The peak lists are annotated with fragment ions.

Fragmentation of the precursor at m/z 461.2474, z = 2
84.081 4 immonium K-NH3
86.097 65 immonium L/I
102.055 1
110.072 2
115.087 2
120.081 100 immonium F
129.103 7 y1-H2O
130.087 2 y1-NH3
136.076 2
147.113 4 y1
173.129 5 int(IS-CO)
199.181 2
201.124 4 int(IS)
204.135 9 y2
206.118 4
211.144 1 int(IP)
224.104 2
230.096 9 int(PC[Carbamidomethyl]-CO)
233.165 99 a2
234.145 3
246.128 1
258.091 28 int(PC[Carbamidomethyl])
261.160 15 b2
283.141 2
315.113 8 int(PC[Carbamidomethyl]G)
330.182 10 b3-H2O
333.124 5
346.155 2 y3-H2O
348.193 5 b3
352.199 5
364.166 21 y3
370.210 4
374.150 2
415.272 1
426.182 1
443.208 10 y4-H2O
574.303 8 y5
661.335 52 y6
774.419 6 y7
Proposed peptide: FISIPC[Carbamidomethyl]GK
Conf.: 99%
Modifications: carbamidomethylation on C6
Elemental formula: C42H68N10O11S
Calculated monoisotopic mass: 920.4790 Da
Error: +1.4 ppm
Observed mass: 920.480 Da
Order taken from the database: I4-P5

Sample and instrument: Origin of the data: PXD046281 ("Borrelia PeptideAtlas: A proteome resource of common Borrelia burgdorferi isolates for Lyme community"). The sample was obtained from Borreliella burgdorferi. Sample details: run type: fraction series; strain: B31-5A4; extract: total proteome, high pH reversed-phase fractionation; fraction: fraction 11.